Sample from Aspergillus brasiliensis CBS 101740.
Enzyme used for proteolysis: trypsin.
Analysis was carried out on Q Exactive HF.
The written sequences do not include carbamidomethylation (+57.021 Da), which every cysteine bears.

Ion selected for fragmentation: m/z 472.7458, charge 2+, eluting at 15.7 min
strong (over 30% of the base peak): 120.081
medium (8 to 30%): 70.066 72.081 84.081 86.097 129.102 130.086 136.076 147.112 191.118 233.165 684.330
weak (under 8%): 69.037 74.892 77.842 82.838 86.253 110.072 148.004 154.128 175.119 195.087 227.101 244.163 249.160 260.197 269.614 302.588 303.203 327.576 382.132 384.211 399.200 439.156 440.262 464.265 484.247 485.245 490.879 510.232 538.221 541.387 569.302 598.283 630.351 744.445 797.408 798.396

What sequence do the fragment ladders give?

The uncharged mass of the precursor at m/z 472.7458 (2+) is 943.477 Da.

y series, C-terminal end first, starting from the mass of water plus a proton (19.018):
y1 147.112: +128.094 = K
y? 303.203: +156.091 = a gap that may be R, or G + V (this step gives no order)
y? 440.262: +137.059 = H
y? 569.302: +129.040 = E
y? 684.330: +115.028 = D
y? 797.408: +113.078 = L/I
From the last y ion to the whole peptide (MH+): 147.08 = F

These singly charged ions give only part of the sequence: FLDEH[156.091]K. Read L as L or I.

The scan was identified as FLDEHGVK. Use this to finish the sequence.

156.091 Da is GV, whose residues add up to 156.090.
Whole peptide: calculated 943.476 Da, measured 943.477.

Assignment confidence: 99%
What each peak is: V immonium (72.081) | K-17 immonium (84.081) | L/I immonium (86.097) | H immonium (110.072) | F immonium (120.081) | y1-18 (129.102) | y1-17 (130.086) | y1 (147.112) | internal HG (195.087) | a2 (233.165) | y3 (303.203) | internal DEH (382.132) | internal DEHG (439.156) | y4 (440.262) | y5 (569.302) | y6 (684.330) | y7 (797.408)